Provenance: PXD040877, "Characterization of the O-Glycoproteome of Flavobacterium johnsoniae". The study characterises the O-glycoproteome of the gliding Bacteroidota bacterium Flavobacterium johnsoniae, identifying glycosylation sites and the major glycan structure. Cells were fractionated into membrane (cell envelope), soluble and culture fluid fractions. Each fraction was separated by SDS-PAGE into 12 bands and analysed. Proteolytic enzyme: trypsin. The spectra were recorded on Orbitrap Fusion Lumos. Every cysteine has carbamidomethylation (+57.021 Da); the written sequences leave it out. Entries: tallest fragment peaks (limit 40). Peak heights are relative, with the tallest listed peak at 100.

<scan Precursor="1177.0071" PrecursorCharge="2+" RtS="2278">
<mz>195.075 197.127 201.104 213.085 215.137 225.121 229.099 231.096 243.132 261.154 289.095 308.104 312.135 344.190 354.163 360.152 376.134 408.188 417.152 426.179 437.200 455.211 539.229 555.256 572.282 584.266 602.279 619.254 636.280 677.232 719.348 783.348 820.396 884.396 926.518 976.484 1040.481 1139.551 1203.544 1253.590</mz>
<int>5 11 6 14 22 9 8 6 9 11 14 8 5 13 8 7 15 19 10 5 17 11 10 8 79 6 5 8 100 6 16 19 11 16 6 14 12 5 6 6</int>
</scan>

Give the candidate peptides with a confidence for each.
1. EIETFCQQNYGVTFPMM(+15.99)NK	0.95

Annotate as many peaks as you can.
201.104 -> internal-PM-CO | 213.085 -> internal-ET-H2O | 215.137 -> a2 | 225.121 -> b2-H2O | 229.099 -> internal-PM | 231.096 -> internal-ET | 243.132 -> b2 | 261.154 -> y2 | 289.095 -> internal-CQ | 308.104 -> internal-FC | 344.190 -> y3-CH4SO | 354.163 -> b3-H2O | 376.134 -> internal-PMM(+15.99) | 408.188 -> y3 | 417.152 -> internal-CQQ | 455.211 -> b4-H2O | 539.229 -> y4 | 572.282 -> y5-CH4SO | 602.279 -> y10^2+ | 619.254 -> y5-NH3 | 636.280 -> y5 | 719.348 -> y6-CH4SO | 783.348 -> y6 | 820.396 -> y7-CH4SO | 884.396 -> y7 | 976.484 -> y9-CH4SO | 1040.481 -> y9 | 1139.551 -> y10-CH4SO | 1203.544 -> y10 | 1253.590 -> y11-CH4SO

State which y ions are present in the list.
y2, y3, y4, y5, y6, y7, y9 and y10.

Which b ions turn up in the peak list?
b2.